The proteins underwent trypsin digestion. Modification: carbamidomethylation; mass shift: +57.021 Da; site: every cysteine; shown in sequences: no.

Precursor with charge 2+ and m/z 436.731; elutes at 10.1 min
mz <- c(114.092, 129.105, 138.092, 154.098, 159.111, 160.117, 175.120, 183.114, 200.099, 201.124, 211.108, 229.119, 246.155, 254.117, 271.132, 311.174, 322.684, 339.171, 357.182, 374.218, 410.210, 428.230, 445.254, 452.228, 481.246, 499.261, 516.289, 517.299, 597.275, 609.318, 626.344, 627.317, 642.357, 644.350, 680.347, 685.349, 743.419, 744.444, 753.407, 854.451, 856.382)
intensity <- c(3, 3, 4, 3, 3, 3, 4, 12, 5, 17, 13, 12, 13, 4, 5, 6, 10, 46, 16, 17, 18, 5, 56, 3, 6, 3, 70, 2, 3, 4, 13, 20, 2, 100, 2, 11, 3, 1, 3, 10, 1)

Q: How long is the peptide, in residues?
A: 8 residues in total.

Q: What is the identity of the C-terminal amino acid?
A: Arginine (R).

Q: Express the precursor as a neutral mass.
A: A neutral mass of 871.447 Da follows from (m/z − 1.00728) × 2.

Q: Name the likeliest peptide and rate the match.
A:
  EVQAAQAR (0.99)

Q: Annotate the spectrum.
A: y6 644.350; y5 516.289; y4 445.254; b3-H2O 339.171; b6 627.317; b4-H2O 410.210; y3 374.218; a2 201.124; b3 357.182; b2-H2O 211.108; y2 246.155; b2 229.119; y6++ 322.684; b5-H2O 481.246; b4 428.230; b6-H2O 609.318; y1 175.120; b5 499.261; y7 743.419; y5 isotope 517.299; b7-H2O 680.347

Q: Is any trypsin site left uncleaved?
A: Zero.